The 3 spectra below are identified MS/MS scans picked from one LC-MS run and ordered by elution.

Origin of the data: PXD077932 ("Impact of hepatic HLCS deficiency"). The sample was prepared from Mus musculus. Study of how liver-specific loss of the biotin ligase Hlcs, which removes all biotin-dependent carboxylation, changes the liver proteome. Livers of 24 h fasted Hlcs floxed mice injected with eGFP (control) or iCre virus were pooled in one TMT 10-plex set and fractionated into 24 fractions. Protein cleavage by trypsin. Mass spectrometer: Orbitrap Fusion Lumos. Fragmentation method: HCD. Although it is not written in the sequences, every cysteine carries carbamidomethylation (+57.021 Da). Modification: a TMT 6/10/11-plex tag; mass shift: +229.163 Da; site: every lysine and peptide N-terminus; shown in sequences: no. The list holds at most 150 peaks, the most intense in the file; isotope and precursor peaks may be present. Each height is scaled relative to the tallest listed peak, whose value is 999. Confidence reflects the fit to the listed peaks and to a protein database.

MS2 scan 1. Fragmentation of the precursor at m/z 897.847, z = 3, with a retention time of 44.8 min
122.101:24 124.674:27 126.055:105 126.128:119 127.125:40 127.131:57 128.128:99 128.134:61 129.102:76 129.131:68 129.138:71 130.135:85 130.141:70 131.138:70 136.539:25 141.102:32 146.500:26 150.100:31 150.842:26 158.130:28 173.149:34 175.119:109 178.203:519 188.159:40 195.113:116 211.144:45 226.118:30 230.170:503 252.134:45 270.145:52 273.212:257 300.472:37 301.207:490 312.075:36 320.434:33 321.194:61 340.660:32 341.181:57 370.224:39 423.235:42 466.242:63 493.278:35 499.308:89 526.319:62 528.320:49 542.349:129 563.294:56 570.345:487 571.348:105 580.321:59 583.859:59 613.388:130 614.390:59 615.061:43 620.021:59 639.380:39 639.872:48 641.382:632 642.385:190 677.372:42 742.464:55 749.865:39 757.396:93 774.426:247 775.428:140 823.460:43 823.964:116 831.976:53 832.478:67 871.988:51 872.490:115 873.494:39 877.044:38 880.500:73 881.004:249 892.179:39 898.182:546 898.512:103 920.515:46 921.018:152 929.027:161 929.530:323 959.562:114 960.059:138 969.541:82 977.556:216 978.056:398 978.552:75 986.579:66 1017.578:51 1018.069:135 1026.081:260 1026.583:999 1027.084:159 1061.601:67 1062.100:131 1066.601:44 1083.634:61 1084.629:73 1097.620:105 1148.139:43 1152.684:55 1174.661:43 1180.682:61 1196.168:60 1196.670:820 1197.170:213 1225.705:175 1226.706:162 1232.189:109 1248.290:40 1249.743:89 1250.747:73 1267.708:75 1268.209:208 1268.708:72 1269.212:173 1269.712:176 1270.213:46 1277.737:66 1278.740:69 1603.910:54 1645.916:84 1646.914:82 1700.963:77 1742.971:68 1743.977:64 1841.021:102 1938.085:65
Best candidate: APTAAPPPPPPSRPGVVVPPPPPNR
Chance of being right: 99%
Modified residues: only the fixed ones
Molecular formula: C122[13C]4H200N33[15N]O31
Intensity explained: 50%
From protein: Actin nucleation-promoting factor WASL (Wasl, Q91YD9)
Order not fixed by the main ion series: P2-T3, P10-R13, P14-V18, P21-N24
Ion assignments:
tag reporter	126.128
tag reporter	127.125
tag reporter	127.131
tag reporter	128.128
tag reporter	128.134
tag reporter	129.131
tag reporter	129.138
tag reporter	130.135
tag reporter	130.141
tag reporter	131.138
y1+	175.119
intact tag	230.170
int PTA-H2O	252.134
int PTA	270.145
a1+	273.212
b1+	301.207
int PTAA	341.181
y4-NH3+	466.242
b3+	499.308
a4+	542.349
y5-NH3+	563.294
b4+	570.345
b4+ M+1	571.348
y5+	580.321
a5+	613.388
a5+ M+1	614.390
b5+	641.382
b5+ M+1	642.385
y6+	677.372
y7-NH3+	757.396
y7+	774.426
y7+ M+1	775.428
y16-NH3++	823.460
y16++	831.976
y16++ M+1	832.478
y17-NH3++	871.988
y17++	880.500
p-NH3+++	892.179
y18-NH3++	920.515
y18++	929.027
y18++ M+1	929.530
b18++	959.562
b18++ M+1	960.059
y19++	977.556
y19++ M+1	978.056
y19++ M+2	978.552
y20++	1026.081
y21++	1061.601
y21++ M+1	1062.100
y24++	1196.168
y12+	1225.705
y12+ M+1	1226.706
y16-NH3+	1645.916
y16-NH3+ M+1	1646.914
y17-NH3+	1742.971
y17-NH3+ M+1	1743.977

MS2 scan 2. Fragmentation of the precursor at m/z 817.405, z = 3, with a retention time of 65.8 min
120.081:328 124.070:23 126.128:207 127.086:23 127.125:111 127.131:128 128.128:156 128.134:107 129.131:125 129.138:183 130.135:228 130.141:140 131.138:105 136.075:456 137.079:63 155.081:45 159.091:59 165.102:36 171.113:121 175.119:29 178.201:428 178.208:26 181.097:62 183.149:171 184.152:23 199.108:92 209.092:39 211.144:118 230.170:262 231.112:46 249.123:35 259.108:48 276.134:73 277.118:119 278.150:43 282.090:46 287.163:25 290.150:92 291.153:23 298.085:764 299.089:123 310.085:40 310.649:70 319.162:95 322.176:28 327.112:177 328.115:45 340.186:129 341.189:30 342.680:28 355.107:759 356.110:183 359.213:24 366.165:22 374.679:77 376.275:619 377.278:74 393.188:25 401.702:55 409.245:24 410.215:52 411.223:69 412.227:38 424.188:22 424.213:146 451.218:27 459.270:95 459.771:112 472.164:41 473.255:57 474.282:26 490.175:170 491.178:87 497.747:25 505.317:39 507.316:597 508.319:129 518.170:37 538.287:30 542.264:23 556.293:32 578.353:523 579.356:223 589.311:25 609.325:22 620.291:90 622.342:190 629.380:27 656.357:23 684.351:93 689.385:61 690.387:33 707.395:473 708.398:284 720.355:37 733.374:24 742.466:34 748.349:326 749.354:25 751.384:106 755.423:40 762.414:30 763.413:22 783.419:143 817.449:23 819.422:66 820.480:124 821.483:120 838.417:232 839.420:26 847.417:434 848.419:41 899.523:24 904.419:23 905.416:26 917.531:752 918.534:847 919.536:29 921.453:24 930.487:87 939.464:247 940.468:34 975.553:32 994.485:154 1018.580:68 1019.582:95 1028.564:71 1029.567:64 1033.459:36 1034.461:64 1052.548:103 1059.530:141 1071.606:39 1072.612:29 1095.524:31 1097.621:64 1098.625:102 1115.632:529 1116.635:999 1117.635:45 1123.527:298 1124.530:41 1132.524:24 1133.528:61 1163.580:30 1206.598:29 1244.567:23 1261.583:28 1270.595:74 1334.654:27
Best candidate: ENM(ox)QVFEFQLTSEDMK
Chance of being right: 99%
Modified residues: oxidation on M3
Molecular formula: C101[13C]8H170N22[15N]2O35S2
Intensity explained: 36%
From protein: Estradiol 17 beta-dehydrogenase 5 (Akr1c6, P70694)
Order not fixed by the main ion series: none
Ion assignments:
immonium F	120.081
tag reporter	126.128
tag reporter	127.125
tag reporter	127.131
tag reporter	128.128
tag reporter	128.134
tag reporter	129.131
tag reporter	129.138
tag reporter	130.135
tag reporter	130.141
tag reporter	131.138
intact tag	230.170
b1+	359.213
y1+	376.275
y1+ M+1	377.278
int FEF	424.188
b2+	473.255
y2+	507.316
y2+ M+1	508.319
b3-CH4SO+	556.293
b3+	620.291
y3+	622.342
b4-CH4SO+	684.351
y10-NH3++	720.355
y4-H2O+	733.374
b4+	748.349
b4+ M+1	749.354
y4+	751.384
b5-CH4SO+	783.419
a5+	819.422
y5+	838.417
y5+ M+1	839.420
b5+	847.417
b5+ M+1	848.419
y6-H2O+	921.453
b6-CH4SO+	930.487
y6+	939.464
y6+ M+1	940.468
b6+	994.485
y7+	1052.548
b7-CH4SO+	1059.530
b7+	1123.527
b7+ M+1	1124.530
y8-NH3+	1163.580
b8-CH4SO+	1206.598
b8+	1270.595
b9-CH4SO+	1334.654

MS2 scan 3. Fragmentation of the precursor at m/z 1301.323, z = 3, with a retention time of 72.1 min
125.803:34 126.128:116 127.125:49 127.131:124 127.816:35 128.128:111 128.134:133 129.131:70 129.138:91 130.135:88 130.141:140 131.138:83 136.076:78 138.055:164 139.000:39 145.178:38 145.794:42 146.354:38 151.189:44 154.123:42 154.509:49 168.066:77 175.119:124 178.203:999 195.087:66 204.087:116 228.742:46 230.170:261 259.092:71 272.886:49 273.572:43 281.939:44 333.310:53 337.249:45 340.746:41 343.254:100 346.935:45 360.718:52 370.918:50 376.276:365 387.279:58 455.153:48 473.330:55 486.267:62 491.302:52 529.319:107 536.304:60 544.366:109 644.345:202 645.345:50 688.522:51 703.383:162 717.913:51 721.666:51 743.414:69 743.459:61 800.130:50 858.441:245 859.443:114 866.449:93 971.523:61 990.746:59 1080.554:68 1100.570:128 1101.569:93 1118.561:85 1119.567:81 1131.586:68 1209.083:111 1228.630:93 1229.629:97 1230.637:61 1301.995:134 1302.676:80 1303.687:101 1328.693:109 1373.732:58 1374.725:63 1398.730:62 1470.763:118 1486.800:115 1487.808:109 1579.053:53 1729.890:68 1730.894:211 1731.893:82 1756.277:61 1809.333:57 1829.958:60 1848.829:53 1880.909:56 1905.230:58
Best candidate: LADDVDLEQVANETHGHVGADLAALCSEAALQAIR
Chance of being right: 90%
Modified residues: only the fixed ones
Molecular formula: C162[13C]4H270N47[15N]O58S
Intensity explained: 40%
From protein: Transitional endoplasmic reticulum ATPase (Vcp, Q01853)
Order not fixed by the main ion series: A2-D3, V10-A11, N12-T14, H15-V18, G19-D21, A23-L25, C26-I34
Ion assignments:
tag reporter	126.128
tag reporter	127.125
tag reporter	127.131
tag reporter	128.128
tag reporter	128.134
tag reporter	129.131
tag reporter	129.138
tag reporter	130.135
tag reporter	130.141
tag reporter	131.138
y1+	175.119
intact tag	230.170
b1+	343.254
b3+	529.319
b4+	644.345
b4+ M+1	645.345
b5+	743.414
b6+	858.441
b6+ M+1	859.443
b7+	971.523
y21++	1080.554
b8+	1100.570
b8+ M+1	1101.569
y10+	1118.561
y10+ M+1	1119.567
b9+	1228.630
b9+ M+1	1229.629
b9+ M+2	1230.637
y13+	1373.732
y13+ M+1	1374.725
b11+	1398.730
y14+	1486.800
y14+ M+1	1487.808
y17+	1729.890